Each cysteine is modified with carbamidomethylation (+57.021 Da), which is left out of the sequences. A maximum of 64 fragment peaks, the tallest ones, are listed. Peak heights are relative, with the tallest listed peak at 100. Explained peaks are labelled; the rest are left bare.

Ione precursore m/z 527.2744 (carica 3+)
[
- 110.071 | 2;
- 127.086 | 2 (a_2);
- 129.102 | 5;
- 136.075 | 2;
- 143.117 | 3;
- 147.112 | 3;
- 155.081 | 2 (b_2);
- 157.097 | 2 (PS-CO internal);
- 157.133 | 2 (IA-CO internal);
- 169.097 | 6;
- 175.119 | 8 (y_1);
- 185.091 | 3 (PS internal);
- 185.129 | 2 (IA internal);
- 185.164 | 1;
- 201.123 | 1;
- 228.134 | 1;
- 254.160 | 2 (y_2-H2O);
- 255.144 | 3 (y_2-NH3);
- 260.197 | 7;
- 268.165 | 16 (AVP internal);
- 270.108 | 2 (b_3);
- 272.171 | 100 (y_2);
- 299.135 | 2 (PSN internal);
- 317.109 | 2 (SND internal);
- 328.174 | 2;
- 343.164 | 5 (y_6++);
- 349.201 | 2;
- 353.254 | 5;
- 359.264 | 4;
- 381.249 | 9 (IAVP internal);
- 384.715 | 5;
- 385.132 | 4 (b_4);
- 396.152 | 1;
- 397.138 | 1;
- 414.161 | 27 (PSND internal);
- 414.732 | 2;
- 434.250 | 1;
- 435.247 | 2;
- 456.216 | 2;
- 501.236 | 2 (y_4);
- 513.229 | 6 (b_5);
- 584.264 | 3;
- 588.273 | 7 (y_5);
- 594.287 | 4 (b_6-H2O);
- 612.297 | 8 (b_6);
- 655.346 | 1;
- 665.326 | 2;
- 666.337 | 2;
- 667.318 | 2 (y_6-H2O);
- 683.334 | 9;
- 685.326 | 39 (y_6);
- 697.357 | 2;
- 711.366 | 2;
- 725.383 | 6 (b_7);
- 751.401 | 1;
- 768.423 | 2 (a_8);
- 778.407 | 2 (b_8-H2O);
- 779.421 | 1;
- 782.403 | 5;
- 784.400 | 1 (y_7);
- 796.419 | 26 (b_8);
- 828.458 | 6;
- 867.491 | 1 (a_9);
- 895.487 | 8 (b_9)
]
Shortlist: {"GPDDKVIAVPSNDPR": "near certain"}
Molecular formula: C67H110N20O24
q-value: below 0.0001
Source protein: Inorganic pyrophosphatase (ppa, A0A9R0P6W8)
Taxon: Amycolatopsis mediterranei
Order not fixed by the main ion series: G1-P2, N12-D13

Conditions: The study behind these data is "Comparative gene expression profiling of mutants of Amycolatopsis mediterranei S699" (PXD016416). This sample is of Amycolatopsis mediterranei S699 origin. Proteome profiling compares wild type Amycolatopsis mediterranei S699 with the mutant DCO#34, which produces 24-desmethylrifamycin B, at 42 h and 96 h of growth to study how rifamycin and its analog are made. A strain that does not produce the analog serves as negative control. Digested with trypsin. For these measurements the instrument was Q Exactive.